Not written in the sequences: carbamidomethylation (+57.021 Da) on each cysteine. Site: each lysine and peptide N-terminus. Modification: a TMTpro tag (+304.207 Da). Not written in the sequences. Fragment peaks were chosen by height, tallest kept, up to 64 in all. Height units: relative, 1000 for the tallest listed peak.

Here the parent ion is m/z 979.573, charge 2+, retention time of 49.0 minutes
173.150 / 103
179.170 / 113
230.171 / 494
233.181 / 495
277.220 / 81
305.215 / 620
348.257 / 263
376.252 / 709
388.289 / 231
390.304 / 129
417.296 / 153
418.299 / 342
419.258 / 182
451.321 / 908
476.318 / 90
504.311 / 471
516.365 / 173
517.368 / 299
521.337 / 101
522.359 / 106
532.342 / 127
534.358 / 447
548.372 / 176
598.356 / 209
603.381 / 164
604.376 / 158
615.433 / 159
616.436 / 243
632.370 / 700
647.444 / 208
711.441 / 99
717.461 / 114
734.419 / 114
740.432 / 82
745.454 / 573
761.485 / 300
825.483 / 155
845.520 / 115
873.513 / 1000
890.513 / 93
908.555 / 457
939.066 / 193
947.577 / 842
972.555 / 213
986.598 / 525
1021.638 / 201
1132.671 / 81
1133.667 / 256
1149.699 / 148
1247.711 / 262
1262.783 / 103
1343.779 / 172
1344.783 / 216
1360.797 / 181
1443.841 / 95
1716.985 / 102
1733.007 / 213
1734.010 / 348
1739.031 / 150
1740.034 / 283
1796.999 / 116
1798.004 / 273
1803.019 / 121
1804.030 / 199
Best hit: AQQLQIFNLM(+15.99)K
Certainty: 99%
Mods: oxidation on M10
Elemental formula: C76[13C]14H150N18[15N]4O23S
Matched intensity: 61%
Backbone bonds with an ion: 10 of 10
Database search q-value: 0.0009
Source protein: Regulator of G-protein signaling 14 (RGS14, O43566)
Location: 157-167
Organism: Homo sapiens
Peak labels: b5 = 873.513, y1 = 451.321, precursor-CH4SO++ = 947.577, b1 = 376.252, b3 = 632.370, cleaved tag = 305.215, b4 = 745.454, b6 = 986.598, b2 = 504.311, y5-CH4SO = 908.555, y2-CH4SO = 534.358, y4-CH4SO = 761.485, a1 = 348.257, b8 = 1247.711, b7 = 1133.667, y5 = 972.555, y2 = 598.356, y3-CH4SO = 647.444, y6-CH4SO = 1021.638, b9 = 1360.797, a3 = 604.376, y4 = 825.483, y7-CH4SO = 1149.699, a5 = 845.520, a4 = 717.461, y8-CH4SO = 1262.783, y3 = 711.441, a2 = 476.318

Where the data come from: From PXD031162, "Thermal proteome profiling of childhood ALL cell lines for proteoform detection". The sample under study is from Homo sapiens. Thermal proteome profiling of 20 childhood B cell precursor acute lymphoblastic leukemia cell lines was used to detect functional proteoform groups from peptide melting curves and to link proteoform thermal stability to drug sensitivity. Each TMTpro 16-plex set combines eight heating temperatures (41–63 °C) of two cell lines and was deeply fractionated by HiRIEF before LC-MS/MS. The sample: material: cells; health: childhood B cell precursor acute lymphoblastic leukemia; extract: soluble protein after heat treatment; fraction: 56. Enzyme: trypsin. Data were collected with HCD fragmentation on Q Exactive HF.